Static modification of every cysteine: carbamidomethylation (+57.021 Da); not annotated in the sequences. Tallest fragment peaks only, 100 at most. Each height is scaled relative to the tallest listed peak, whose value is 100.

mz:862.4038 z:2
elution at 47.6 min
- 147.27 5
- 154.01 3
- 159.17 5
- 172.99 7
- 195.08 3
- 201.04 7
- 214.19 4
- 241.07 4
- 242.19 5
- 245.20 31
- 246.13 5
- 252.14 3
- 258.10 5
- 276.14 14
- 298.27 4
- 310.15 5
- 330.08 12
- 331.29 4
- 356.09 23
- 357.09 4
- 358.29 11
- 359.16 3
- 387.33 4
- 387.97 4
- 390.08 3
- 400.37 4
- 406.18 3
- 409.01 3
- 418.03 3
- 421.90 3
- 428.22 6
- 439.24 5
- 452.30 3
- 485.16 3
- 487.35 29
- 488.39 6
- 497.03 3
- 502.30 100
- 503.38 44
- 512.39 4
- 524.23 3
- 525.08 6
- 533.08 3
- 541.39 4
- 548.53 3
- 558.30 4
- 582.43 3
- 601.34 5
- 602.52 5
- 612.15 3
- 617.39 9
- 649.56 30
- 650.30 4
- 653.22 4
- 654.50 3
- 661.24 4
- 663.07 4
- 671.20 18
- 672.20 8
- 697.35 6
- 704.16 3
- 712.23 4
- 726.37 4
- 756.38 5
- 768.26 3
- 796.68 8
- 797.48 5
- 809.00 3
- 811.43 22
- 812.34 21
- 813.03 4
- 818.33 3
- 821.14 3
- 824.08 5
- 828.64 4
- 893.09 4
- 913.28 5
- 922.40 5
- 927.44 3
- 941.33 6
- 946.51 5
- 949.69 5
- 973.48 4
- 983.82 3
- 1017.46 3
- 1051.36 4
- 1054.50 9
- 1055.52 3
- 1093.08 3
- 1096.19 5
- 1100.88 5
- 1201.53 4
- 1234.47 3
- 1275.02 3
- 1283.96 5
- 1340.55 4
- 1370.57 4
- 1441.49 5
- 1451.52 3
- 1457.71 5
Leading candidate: (pyro)-QEDAPM(ox)IEPLVPEEK 0.99
Mods: cyclisation to pyroglutamate on the N-terminus and oxidation on M6
Chemical formula: C75H118N16O28S
Monoisotopic mass: 1722.8022 Da
Mass error: -5.3 ppm
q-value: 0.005
Species: Homo sapiens
Observed mass: 1722.793 Da
Residues whose order the peaks leave open: Q1-E2, I7-E8, P9-L10, P12-E13, E14-K15
What each peak is:
241.07 → b2
258.10 → y2-H2O
276.14 → y2
356.09 → b3
357.09 → b3 isotope
485.16 → y4-NH3
502.30 → y4
503.38 → y4 isotope
524.23 → b5
601.34 → y5
649.56 → y11^2
653.22 → b6-H2O
671.20 → b6
672.20 → b6 isotope
697.35 → y6-NH3
811.43 → y7
913.28 → b8
922.40 → y8-H2O

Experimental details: The study covers Homo sapiens and Human coronavirus OC43. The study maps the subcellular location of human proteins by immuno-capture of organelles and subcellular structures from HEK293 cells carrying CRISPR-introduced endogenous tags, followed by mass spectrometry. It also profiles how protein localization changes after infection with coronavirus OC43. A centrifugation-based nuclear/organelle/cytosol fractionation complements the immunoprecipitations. Sample details: strain: HEK293; material: cells. Peptides were generated by digestion with trypsin. Instrument and fragmentation method: Orbitrap Fusion Lumos, HCD. Fragment masses are of low resolution, good to about 0.5 m/z.